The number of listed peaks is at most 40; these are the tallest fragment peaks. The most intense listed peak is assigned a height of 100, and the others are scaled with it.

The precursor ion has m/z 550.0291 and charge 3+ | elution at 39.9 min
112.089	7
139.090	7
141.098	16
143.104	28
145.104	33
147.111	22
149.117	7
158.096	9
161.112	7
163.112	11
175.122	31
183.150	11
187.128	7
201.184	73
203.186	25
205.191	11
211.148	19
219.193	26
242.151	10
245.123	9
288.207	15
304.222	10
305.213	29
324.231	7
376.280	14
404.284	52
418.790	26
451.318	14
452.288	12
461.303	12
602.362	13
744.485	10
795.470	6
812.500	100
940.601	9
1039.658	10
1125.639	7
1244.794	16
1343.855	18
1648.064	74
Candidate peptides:
  (itraq8)-VK(itraq8)PLLQVSR (95%)
Chemical formula: C61[13C]14H134N20[15N]2O18
Calculated monoisotopic mass: 1647.0657 Da
Bond coverage: 4 of 8
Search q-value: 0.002
Protein match: Myosin-9 (MYH9, P35579)
Residues: 834-842
Residues whose order the peaks leave open: P3-L4, L5-S8
Peaks accounted for:
112.089	7 (none)
139.090	7 (none)
141.098	16 (none)
143.104	28 (none)
145.104	33 (none)
147.111	22 (none)
149.117	7 (none)
158.096	9 (none)
161.112	7 (none)
163.112	11 (none)
175.122	31 (y1)
183.150	11 (none)
187.128	7 (none)
201.184	73 (none)
203.186	25 (none)
205.191	11 (none)
211.148	19 (none)
219.193	26 (none)
242.151	10 (none)
245.123	9 (y2-NH3)
288.207	15 (none)
304.222	10 (none)
305.213	29 (tag ion)
324.231	7 (PLL internal)
376.280	14 (a1)
404.284	52 (b1)
418.790	26 (b2++)
451.318	14 (none)
452.288	12 (PLLQ internal)
461.303	12 (none)
602.362	13 (y5)
744.485	10 (none)
795.470	6 (y7-NH3)
812.500	100 (y7)
940.601	9 (none)
1039.658	10 (none)
1125.639	7 (none)
1244.794	16 (y8)
1343.855	18 (none)
1648.064	74 (p)

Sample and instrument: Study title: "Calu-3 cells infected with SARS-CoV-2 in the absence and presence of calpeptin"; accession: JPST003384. The specimen is from Homo sapiens. The sample: strain: Calu-3; material: cells. Proteolytic enzyme: trypsin. The spectra were recorded on TripleTOF 5600.